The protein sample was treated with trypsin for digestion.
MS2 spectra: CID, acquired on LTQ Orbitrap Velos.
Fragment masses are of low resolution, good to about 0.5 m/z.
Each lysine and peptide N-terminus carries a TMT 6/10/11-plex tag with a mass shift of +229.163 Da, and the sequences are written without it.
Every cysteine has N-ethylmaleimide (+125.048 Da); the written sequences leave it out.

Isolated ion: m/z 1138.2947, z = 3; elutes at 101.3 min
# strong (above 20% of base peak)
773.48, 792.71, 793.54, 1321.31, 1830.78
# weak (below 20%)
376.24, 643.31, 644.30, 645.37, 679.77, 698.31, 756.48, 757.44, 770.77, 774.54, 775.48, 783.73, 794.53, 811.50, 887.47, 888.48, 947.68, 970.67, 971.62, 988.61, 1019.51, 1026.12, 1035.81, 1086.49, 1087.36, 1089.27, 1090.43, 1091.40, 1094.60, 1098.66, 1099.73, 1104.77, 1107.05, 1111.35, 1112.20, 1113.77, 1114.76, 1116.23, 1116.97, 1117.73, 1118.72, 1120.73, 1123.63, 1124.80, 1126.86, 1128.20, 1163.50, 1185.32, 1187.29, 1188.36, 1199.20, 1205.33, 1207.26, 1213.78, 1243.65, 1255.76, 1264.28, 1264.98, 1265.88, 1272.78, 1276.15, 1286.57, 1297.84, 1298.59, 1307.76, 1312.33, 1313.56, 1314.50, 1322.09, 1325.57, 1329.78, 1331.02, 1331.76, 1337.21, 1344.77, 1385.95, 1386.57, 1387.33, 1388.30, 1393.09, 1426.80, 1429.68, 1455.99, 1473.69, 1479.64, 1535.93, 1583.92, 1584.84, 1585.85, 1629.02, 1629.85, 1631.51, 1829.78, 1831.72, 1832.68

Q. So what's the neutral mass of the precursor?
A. The value is 3411.862 Da, the product of (m/z − 1.00728) and 3.

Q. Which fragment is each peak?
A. 376.24 is y1+; 773.48 is y5+; 1583.92 is y10+; 1113.77 is y16++; 643.31 is b4+; 887.47 is b6+; 988.61 is b7+; 1829.78 is b15+; 1264.28 is b19++; 792.71 is y10++ or b13-H2O++; 644.30 is b4+ isotope; 774.54 is y5+ isotope; 888.48 is b6+ isotope

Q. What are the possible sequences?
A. NIADLMTQAGVEELDPENKIPTAQK
Conf.: confident

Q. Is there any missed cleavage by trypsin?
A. 1, namely after K19.